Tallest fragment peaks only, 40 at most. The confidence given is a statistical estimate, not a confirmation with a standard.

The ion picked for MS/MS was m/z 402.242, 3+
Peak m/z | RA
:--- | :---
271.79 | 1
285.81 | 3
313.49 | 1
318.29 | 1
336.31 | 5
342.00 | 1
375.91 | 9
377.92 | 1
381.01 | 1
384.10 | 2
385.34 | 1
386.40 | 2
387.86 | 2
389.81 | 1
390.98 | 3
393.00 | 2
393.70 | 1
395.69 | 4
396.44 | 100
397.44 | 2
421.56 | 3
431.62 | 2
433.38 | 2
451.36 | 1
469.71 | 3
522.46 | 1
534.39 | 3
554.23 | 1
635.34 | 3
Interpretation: (+304.21)-QHTIFVR
Assignment confidence: 0.90
Modifications: a TMTpro tag on the N-terminus; Elemental formula: C49[13C]7H90N14[15N]2O13; Matched intensity: 71%; Bond coverage: 3 of 6; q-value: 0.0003; Protein's organism: Homo sapiens; Precursor neutral mass: 1203.704 Da
Ions assigned:
- b2++, 285.81
- b3++, 336.31
- parent-H2O+++, 396.44
- b1, 433.38
- y4, 534.39
- y5, 635.34

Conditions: The material is from Homo sapiens. Sample details: material: cultured cells; health: pancreatic ductal adenocarcinoma (KRAS mutant); extract: total peptides (global proteome); multiplexed conditions: SCH772984 1 uM vs vehicle (DMSO), 1 h and 24 h; fraction: 8. Enzyme used for proteolysis: trypsin. For these measurements the instrument was Orbitrap Fusion Lumos and fragmentation was done by CID. The fragment scans are low resolution (about ±0.5 m/z).